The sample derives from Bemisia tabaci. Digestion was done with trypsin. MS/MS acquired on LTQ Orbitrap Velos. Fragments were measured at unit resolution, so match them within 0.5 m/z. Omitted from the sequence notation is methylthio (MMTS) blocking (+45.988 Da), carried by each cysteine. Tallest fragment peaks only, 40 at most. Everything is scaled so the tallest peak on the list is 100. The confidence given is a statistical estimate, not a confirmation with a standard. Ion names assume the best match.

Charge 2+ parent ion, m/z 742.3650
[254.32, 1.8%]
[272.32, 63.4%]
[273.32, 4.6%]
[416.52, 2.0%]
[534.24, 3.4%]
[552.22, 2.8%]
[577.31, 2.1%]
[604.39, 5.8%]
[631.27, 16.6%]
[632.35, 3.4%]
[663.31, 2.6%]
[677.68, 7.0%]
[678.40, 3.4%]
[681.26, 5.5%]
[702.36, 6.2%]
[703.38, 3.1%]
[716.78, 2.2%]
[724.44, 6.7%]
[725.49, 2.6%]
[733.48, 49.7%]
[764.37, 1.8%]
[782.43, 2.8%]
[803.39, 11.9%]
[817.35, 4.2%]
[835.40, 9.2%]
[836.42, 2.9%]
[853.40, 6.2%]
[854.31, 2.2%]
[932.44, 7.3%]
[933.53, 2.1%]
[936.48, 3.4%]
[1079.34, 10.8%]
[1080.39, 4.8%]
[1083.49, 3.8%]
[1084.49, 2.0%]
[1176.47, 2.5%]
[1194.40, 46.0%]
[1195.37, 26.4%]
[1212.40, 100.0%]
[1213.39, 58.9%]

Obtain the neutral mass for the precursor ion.
1482.715 Da, which is the difference m/z − 1.00728 multiplied by 2.

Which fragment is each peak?
1212.40 -> b10, 272.32 -> y2, 1213.39 -> b10+i, 733.48 -> p-18^2, 631.27 -> y5, 803.39 -> y7, 1079.34 -> y9 or b9-18, 835.40 -> b7-18, 702.36 -> y6, 853.40 -> b7, 604.39 -> y10^2, 681.26 -> b5, 632.35 -> y5+i, 703.38 -> y6+i, 552.22 -> b4, 782.43 -> b6, 663.31 -> b5-18, 854.31 -> b7+i, 764.37 -> b6-18

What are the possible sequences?
EFKFETAPFDPR
Probability correct: 99%

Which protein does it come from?
Cytochrome c oxidase subunit (BEMITA_LOCUS4283, A0A9P0A614), residues 13 to 24.

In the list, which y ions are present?
y2, y5, y6, y7 and y10.

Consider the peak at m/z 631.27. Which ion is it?
The signal at m/z 631.27 corresponds to y5, namely the last 5 residues (PFDPR), charge 1+.

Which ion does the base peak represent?
The peak at m/z 1212.40 is b10: the first 10 residues (EFKFETAPFD), charge 1+.